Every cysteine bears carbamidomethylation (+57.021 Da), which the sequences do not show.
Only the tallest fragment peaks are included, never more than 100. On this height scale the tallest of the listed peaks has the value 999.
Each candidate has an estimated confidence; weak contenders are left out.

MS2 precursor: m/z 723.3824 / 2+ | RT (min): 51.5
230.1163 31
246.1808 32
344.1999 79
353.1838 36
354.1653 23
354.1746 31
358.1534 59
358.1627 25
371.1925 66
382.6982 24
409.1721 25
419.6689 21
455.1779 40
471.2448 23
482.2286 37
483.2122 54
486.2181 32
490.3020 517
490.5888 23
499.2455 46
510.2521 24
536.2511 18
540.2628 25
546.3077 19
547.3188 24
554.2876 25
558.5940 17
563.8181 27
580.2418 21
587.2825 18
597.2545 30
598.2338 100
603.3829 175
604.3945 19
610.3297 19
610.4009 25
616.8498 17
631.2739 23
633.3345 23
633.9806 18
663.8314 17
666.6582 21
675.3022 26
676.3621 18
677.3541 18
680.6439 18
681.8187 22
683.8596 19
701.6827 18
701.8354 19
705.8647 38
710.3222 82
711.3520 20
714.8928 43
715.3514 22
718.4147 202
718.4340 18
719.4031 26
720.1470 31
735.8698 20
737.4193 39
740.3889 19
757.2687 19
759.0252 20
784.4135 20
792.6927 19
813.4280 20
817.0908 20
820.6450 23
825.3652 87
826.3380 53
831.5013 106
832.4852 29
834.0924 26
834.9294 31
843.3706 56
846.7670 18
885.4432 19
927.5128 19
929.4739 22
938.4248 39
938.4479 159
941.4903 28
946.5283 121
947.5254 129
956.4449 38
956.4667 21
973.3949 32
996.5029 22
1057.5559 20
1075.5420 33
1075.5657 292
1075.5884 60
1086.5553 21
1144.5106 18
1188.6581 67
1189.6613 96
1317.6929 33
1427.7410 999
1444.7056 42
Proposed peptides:
- QEIEDLDIPFVK - confident, 99%
Formula: C66H104N14O22
Monoisotopic mass: 1444.7450 Da
Precursor mass error: +3.7 ppm
Bond coverage: 9 of 11
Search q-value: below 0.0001
Protein: DUF3575 domain-containing protein (D1632_17040, A0A3M7L974)
Organism: Chryseobacterium nematophagum
Precursor neutral mass: 1444.750 Da
Order not fixed by the main ion series: P9-F10, V11-K12
Assigned peaks: 230.1163 a2; 246.1808 y2; 353.1838 b3-H2O; 354.1653 b3-NH3; 358.1627 int. IED; 371.1925 b3; 471.2448 int. IEDL; 482.2286 b4-H2O; 483.2122 b4-NH3; 490.3020 y4; 597.2545 b5-H2O; 598.2338 b5-NH3; 603.3829 y5; 718.4147 y6; 825.3652 b7-H2O; 826.3380 b7-NH3; 831.5013 y7; 843.3706 b7; 938.4479 b8-H2O; 946.5283 y8; 947.5254 y8 iso1; 956.4667 b8; 1057.5559 y9-H2O; 1075.5657 y9; 1188.6581 y10; 1189.6613 y10 iso1; 1317.6929 y11

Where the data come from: Sample from Chryseobacterium nematophagum. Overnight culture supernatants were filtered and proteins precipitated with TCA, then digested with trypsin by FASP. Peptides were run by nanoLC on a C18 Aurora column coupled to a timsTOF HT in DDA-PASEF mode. The sample: material: culture supernatant (secreted proteins); time: overnight culture; extract: TCA precipitation. The protein sample was treated with trypsin for digestion. For these measurements the instrument was timsTOF HT.